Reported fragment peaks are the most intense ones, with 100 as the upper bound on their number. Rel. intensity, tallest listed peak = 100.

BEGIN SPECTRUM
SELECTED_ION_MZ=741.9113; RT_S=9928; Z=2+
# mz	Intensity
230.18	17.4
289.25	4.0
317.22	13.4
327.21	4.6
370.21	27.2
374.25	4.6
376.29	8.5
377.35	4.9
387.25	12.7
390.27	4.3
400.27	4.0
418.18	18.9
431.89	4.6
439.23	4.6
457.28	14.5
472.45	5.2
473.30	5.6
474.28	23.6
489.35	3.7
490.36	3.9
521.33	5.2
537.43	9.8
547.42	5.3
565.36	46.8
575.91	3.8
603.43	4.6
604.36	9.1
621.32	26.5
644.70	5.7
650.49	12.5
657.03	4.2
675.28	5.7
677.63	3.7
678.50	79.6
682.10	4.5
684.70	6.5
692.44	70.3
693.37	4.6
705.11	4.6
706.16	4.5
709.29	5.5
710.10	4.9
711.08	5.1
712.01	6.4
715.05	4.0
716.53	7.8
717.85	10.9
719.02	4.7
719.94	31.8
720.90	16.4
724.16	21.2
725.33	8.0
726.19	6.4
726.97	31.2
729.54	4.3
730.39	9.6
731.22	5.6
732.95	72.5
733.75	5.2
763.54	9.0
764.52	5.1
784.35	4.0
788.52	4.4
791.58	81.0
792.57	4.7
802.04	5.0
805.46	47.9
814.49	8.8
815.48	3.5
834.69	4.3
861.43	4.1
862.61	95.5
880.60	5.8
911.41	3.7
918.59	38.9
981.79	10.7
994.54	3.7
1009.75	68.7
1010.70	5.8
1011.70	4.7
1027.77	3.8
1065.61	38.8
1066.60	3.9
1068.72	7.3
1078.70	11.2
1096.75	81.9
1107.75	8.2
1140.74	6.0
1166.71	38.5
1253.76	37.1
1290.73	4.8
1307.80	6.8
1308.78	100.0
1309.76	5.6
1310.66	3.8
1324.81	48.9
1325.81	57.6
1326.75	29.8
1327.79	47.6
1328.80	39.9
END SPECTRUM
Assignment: (tmt)-STFLLAFSPDR
Posterior probability: 0.99
Modified residues: a TMT 6/10/11-plex tag on the N-terminus | Chemical formula: C66[13C]4H108N15[15N]O19 | Monoisotopic mass: 1481.8081 Da | Precursor mass error: -0.0 ppm | Matched intensity: 63% | Backbone bonds with an ion: 9 of 10 | Species: Homo sapiens | Neutral mass: 1481.808 Da | Residues the ladder does not order: P9-D10
Annotated peaks:
- 289.25: a1
- 317.22: b1
- 370.21: y3-NH3
- 387.25: y3
- 390.27: a2
- 400.27: b2-H2O
- 418.18: b2
- 457.28: y4-NH3
- 474.28: y4
- 537.43: a3
- 547.42: b3-H2O
- 565.36: b3
- 603.43: y5-H2O
- 604.36: y5-NH3
- 621.32: y5
- 650.49: a4
- 678.50: b4
- 692.44: y6
- 693.37: y6+i
- 732.95: precursor-H2O²⁺
- 763.54: a5
- 788.52: y7-NH3
- 791.58: b5
- 792.57: b5+i
- 805.46: y7
- 862.61: b6
- 918.59: y8
- 1009.75: b7
- 1010.70: b7+i
- 1065.61: y9
- 1066.60: y9+i
- 1068.72: a8
- 1078.70: b8-H2O
- 1096.75: b8
- 1166.71: y10
- 1290.73: b10-H2O
- 1308.78: b10
- 1309.76: b10+i

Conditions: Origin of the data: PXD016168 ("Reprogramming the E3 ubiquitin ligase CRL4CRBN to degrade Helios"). The sample material stems from Homo sapiens. Recorded for this sample: run type: fraction series; strain: Jurkat; material: cells; health: T-cell acute lymphoblastic leukemia cell line; time: 4 hours; tmt channels: vehicle (DMSO) x3, ALV1 1 µM, ALV2 1 µM; fraction: 17. The peptides result from digestion with trypsin. Instrument: Orbitrap Fusion Lumos (fragmentation by CID). MS2 resolution: low (0.5 m/z tolerance).